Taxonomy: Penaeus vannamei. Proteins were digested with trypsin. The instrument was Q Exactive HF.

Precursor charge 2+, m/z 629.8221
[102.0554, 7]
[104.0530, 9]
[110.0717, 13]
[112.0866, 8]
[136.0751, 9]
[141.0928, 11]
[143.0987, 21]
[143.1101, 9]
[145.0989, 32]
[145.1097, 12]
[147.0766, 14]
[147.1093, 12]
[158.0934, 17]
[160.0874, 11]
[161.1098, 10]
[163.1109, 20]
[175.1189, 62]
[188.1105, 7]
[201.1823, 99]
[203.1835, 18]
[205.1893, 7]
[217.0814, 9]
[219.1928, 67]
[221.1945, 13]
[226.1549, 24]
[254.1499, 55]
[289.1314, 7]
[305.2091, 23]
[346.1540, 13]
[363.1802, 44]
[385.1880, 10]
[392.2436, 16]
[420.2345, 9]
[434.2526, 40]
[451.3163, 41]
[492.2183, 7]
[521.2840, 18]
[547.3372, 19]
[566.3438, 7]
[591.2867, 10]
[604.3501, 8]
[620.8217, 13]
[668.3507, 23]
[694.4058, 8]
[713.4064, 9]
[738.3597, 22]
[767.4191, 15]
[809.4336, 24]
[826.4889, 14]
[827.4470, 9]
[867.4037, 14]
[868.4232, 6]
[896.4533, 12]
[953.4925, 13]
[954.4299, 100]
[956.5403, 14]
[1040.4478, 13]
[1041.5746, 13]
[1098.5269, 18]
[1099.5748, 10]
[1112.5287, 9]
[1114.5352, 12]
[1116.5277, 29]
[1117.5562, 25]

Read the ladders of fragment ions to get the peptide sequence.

Precursor record: m/z 629.8221 | charge 2+ | neutral mass 1257.630 Da.

In the y series, reading runs from the C-terminus and begins at water plus a proton (19.018):
y1 175.1189: +156.1011 = R
y3 363.1802: +188.0613 = a gap (could be G + M, or S + T, in either order)
y4 492.2183: +129.0381 = E
y5 591.2867: +99.0684 = V
y6 738.3597: +147.0730 = F
y7 867.4037: +129.0440 = E
From the end of the y ladder to the whole peptide (MH+): 391.23 = S with the terminal +304.21

Beginning at a proton (1.007), read the b ions from the N-terminus:
b1 392.2436: +391.2363 = S with the terminal +304.21
b2 521.2840: +129.0404 = E
b3 668.3507: +147.0667 = F
b4 767.4191: +99.0684 = V
b5 896.4533: +129.0342 = E
b6 953.4925: +57.0392 = G
Difference between MH+ less water and the last b ion: 287.13 = a gap (could be M + R, or T + W, in either order)

Joining the ladders at b 953.4925 and y 175.1189: 131.03 = M

Match = (itraq8)-SEFVEGMR, mass (calc.) = 1257.633 Da.

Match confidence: 0.99
Peak labels:
102.0554,imm. E
104.0530,imm. M
112.0866,imm. R-NH3
158.0934,y1-NH3
175.1189,y1
289.1314,y2-NH3
305.2091,whole tag
346.1540,y3-NH3
363.1802,y3
392.2436,b1
492.2183,y4
521.2840,b2
591.2867,y5
620.8217,parent-H2O²⁺
668.3507,b3
738.3597,y6
767.4191,b4
867.4037,y7
896.4533,b5
953.4925,b6